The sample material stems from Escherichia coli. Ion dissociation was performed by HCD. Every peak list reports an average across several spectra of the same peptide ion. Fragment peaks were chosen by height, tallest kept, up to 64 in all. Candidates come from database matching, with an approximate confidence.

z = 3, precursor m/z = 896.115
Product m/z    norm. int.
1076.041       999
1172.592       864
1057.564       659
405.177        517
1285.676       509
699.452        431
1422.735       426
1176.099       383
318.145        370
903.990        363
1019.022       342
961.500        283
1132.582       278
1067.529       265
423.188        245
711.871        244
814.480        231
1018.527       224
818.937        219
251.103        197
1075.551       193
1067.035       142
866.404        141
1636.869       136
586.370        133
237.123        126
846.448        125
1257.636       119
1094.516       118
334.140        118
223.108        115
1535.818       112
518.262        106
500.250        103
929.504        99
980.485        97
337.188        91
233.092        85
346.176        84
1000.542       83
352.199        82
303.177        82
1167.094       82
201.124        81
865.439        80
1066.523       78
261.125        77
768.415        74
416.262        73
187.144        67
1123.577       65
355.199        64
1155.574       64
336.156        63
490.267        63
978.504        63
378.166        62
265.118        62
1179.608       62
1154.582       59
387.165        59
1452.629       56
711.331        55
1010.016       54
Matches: {"ATYSINN(+0.98)DGITLHLN(+0.98)GADDLGLIQR": "55%", "ATYSIN(+0.98)NDGITLHLN(+0.98)GADDLGLIQR": "45%"}
From protein: Peptidase B (pepB, P37095) | Residues: 22-46 | Taxon: Escherichia coli
Matched peaks for the leading candidate: 201.124 internal-SI, 223.108 internal-YS-CO, 233.092 internal-YS-H2O, 237.123 internal-TY-CO, 251.103 internal-YS, 265.118 internal-TY, 303.177 y2, 318.145 b3-H2O, 336.156 b3, 352.199 internal-TLH, 405.177 b4-H2O, 416.262 y3, 423.188 b4, 518.262 b5-H2O, 586.370 y5, 699.452 y6, 711.871 y13++, 768.415 y14++, 814.480 y7, 818.937 y15++, 903.990 y17++, 929.504 y8, 961.500 y18++, 1000.542 y9, 1010.016 y19-H2O++, 1019.022 y19++, 1057.564 y10, 1067.035 y20-H2O++, 1067.529 y20-NH3++, 1076.041 y20++, 1123.577 y21-H2O++, 1132.582 y21++, 1154.582 y11-H2O, 1155.574 y11-NH3, 1167.094 y22-H2O++, 1172.592 y11, 1176.099 y22++, 1257.636 y23++, 1285.676 y12, 1422.735 y13, 1535.818 y14, 1636.869 y15